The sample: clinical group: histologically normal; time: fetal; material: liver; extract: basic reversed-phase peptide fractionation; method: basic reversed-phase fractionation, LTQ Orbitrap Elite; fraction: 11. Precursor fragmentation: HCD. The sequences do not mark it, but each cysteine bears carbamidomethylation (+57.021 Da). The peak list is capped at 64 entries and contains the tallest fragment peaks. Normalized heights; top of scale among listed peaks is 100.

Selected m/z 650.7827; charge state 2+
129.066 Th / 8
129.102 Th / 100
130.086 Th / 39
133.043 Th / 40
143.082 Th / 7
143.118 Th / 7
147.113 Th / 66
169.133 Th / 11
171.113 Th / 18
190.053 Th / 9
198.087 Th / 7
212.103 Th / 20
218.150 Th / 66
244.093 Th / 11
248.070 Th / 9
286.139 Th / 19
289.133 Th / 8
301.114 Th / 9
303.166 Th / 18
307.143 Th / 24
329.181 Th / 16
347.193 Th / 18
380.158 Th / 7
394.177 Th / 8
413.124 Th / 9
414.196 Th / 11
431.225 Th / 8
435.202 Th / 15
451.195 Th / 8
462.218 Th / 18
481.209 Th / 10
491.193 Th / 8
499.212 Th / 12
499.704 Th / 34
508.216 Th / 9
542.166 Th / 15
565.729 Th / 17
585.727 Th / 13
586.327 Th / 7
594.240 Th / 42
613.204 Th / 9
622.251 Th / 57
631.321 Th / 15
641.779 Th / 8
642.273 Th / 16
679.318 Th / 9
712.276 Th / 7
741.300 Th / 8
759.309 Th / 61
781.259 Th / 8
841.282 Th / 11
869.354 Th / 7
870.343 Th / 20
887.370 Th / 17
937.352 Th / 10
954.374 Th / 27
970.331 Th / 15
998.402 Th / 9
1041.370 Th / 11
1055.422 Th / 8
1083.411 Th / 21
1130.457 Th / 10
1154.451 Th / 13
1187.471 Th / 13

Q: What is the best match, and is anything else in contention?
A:
1) LGDQQHCDEAK (0.99)

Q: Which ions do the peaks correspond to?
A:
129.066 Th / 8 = ?
129.102 Th / 100 = y1-H2O
130.086 Th / 39 = y1-NH3
133.043 Th / 40 = immonium C(cam)
143.082 Th / 7 = ?
143.118 Th / 7 = a2
147.113 Th / 66 = y1
169.133 Th / 11 = ?
171.113 Th / 18 = b2
190.053 Th / 9 = ?
198.087 Th / 7 = ?
212.103 Th / 20 = ?
218.150 Th / 66 = y2
244.093 Th / 11 = int(DQ)
248.070 Th / 9 = ?
286.139 Th / 19 = b3
289.133 Th / 8 = ?
301.114 Th / 9 = int(GDQ)
303.166 Th / 18 = ?
307.143 Th / 24 = ?
329.181 Th / 16 = y3-H2O
347.193 Th / 18 = y3
380.158 Th / 7 = y6++
394.177 Th / 8 = ?
413.124 Th / 9 = int(HCD)
414.196 Th / 11 = b4
431.225 Th / 8 = ?
435.202 Th / 15 = ?
451.195 Th / 8 = ?
462.218 Th / 18 = y4
481.209 Th / 10 = ?
491.193 Th / 8 = ?
499.212 Th / 12 = y8-H2O++
499.704 Th / 34 = y8-NH3++
508.216 Th / 9 = y8++
542.166 Th / 15 = int(HCDE)
565.729 Th / 17 = y9++
585.727 Th / 13 = y10-NH3++
586.327 Th / 7 = ?
594.240 Th / 42 = y10++
613.204 Th / 9 = ?
622.251 Th / 57 = y5
631.321 Th / 15 = ?
641.779 Th / 8 = precursor-H2O++
642.273 Th / 16 = precursor-NH3++
679.318 Th / 9 = b6
712.276 Th / 7 = ?
741.300 Th / 8 = y6-H2O
759.309 Th / 61 = y6
781.259 Th / 8 = ?
841.282 Th / 11 = ?
869.354 Th / 7 = y7-H2O
870.343 Th / 20 = y7-NH3
887.370 Th / 17 = y7
937.352 Th / 10 = b8-NH3
954.374 Th / 27 = b8
970.331 Th / 15 = ?
998.402 Th / 9 = y8-NH3
1041.370 Th / 11 = ?
1055.422 Th / 8 = a9
1083.411 Th / 21 = b9
1130.457 Th / 10 = y9
1154.451 Th / 13 = b10
1187.471 Th / 13 = y10